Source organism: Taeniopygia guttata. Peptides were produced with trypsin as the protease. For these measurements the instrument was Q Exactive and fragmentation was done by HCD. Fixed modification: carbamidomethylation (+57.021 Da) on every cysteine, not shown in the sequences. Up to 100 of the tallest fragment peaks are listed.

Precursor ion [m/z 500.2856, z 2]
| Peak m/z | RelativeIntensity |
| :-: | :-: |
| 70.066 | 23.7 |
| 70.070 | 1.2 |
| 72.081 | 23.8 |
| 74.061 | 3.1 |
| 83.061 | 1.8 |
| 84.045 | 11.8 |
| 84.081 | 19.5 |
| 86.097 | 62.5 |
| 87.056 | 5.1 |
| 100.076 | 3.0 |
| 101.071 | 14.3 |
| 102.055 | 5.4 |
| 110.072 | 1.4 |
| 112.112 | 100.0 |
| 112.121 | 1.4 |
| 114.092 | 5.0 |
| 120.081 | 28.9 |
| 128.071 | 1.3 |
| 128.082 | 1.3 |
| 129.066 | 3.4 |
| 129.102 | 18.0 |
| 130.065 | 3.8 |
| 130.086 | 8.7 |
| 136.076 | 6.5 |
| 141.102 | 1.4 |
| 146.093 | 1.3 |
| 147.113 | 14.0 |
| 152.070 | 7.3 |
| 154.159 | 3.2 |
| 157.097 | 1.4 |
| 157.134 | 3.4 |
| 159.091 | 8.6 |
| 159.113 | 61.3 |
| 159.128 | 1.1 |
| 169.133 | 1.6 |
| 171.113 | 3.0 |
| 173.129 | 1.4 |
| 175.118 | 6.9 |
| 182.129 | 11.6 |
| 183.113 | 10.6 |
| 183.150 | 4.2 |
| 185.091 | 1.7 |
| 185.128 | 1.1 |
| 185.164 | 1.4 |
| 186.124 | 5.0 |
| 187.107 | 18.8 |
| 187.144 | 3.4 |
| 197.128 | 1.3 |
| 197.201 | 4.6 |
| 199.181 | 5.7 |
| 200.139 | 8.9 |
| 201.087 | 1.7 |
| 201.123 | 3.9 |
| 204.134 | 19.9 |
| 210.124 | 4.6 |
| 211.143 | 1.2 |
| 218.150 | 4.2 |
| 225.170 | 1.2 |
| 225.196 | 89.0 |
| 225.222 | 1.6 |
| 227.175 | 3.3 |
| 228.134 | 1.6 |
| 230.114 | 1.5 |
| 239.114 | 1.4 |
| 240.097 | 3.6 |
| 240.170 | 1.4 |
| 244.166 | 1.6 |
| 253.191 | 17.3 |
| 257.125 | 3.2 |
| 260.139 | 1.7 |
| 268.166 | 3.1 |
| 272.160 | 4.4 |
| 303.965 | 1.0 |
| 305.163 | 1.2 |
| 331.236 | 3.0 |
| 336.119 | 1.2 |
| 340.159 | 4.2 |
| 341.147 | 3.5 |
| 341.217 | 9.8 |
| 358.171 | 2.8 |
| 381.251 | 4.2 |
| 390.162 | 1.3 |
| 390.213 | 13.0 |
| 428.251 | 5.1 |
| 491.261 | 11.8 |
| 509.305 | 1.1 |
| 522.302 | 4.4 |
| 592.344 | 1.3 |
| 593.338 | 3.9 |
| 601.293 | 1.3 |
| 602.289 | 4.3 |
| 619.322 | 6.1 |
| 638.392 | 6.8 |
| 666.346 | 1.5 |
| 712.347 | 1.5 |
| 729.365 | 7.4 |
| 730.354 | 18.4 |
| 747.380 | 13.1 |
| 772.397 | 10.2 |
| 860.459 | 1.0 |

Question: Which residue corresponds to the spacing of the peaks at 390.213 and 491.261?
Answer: A residue mass of 101.048, that of threonine (T), matches the observed gap of 101.048.

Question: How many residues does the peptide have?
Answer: Residue count: 8.

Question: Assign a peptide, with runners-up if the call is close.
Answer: [+26.0157]-LLQQTWGK
Estimated confidence: 90%

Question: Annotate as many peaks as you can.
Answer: 74.061 is imm T, 84.045 is imm Q-NH3, 84.081 is imm K-NH3, 86.097 is imm L/I, 101.071 is imm Q, 112.112 is a1, 129.102 is y1-H2O, 130.086 is y1-NH3, 147.113 is y1, 159.091 is imm W, 186.124 is y2-H2O, 187.107 is y2-NH3, 204.134 is y2, 225.196 is a2, 230.114 is int(QT), 253.191 is b2, 257.125 is int(QQ), 340.159 is int(QQT-H2O), 358.171 is int(QQT), 381.251 is b3, 390.213 is y3, 491.261 is y4, 509.305 is b4, 592.344 is b5-H2O, 602.289 is y5-NH3, 619.322 is y5, 729.365 is y6-H2O, 730.354 is y6-NH3, 747.380 is y6, 860.459 is y7